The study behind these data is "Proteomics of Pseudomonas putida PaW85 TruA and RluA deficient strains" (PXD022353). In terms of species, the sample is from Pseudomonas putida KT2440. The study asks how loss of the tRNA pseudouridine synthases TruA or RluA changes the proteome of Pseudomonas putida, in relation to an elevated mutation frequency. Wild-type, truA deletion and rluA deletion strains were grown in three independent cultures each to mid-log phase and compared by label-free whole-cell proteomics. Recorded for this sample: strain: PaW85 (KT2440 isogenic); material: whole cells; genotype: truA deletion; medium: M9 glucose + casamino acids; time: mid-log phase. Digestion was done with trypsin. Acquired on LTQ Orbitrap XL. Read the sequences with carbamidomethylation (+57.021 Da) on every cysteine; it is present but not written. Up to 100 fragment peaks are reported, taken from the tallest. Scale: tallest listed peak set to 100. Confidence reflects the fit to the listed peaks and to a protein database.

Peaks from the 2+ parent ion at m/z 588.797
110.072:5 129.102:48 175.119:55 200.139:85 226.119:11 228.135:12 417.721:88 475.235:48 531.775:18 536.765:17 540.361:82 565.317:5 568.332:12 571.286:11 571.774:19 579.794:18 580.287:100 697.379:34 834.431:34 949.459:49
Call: NIDHEQHKR (confidence 99%)
Modifications: none
Chemical formula: C48H77N19O16
Backbone bonds with an ion: 6 of 8
Observed mass: 1175.579 Da
Explained peaks: immonium H at 110.07 | y1 at 175.12 | a2 at 200.14 | b2 at 228.14 | y6++ at 417.72 | y7++ at 475.24 | y8++ at 531.78 | y4 at 568.33 | precursor-H2O++ at 579.79 | precursor-NH3++ at 580.29 | y5 at 697.38 | y6 at 834.43 | y7 at 949.46